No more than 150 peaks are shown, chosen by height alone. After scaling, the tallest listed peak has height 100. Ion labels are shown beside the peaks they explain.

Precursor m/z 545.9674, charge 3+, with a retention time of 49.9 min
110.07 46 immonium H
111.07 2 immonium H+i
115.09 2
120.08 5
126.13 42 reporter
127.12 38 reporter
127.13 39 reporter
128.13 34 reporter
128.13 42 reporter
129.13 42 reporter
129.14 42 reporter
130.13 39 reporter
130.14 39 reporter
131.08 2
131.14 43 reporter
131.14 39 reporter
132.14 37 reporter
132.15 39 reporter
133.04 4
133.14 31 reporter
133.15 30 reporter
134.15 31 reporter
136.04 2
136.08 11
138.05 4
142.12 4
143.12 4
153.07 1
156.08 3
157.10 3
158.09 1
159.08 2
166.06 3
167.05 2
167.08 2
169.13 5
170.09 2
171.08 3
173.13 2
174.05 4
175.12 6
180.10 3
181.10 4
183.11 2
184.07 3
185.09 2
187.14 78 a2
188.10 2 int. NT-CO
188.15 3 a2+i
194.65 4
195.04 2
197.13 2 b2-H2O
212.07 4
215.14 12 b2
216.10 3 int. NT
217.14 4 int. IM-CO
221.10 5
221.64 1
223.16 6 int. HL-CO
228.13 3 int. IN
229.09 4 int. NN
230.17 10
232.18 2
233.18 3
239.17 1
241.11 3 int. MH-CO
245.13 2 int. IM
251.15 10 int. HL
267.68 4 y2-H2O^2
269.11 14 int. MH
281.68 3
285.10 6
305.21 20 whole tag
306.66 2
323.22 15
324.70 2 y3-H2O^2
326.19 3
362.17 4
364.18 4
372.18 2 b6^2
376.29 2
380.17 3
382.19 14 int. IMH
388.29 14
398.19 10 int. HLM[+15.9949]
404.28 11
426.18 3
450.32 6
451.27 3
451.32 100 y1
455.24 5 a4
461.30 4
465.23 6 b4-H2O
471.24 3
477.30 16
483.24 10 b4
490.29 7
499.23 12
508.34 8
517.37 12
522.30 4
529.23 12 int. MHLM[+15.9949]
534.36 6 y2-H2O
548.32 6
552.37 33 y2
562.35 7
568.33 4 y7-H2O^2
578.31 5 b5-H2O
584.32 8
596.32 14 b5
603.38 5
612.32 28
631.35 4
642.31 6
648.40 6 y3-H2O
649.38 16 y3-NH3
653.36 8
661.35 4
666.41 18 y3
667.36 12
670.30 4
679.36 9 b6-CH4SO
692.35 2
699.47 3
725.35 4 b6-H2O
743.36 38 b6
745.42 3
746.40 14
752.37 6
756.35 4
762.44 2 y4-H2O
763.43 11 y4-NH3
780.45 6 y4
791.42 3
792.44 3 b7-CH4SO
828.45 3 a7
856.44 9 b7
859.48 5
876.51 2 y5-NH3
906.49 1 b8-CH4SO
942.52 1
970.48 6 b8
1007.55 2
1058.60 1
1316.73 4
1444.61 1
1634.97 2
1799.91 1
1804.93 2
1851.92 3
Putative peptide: TIMHLM[+15.9949]INNTK[+304.2071] 0.65 / TIM[+15.9949]HLMINNTK[+304.2071] 0.30
Localization is not certain.

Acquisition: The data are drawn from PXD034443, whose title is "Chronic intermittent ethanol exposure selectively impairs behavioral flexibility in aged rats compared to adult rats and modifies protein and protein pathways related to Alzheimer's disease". This sample is of Rattus norvegicus origin. Experimental condition: material: hippocampus; time: young adult (8 weeks old at start); tmt mix: ethanol gavage and water gavage rats; fraction: 13. The proteins underwent trypsin digestion. The mass spectrometer was Q Exactive HF.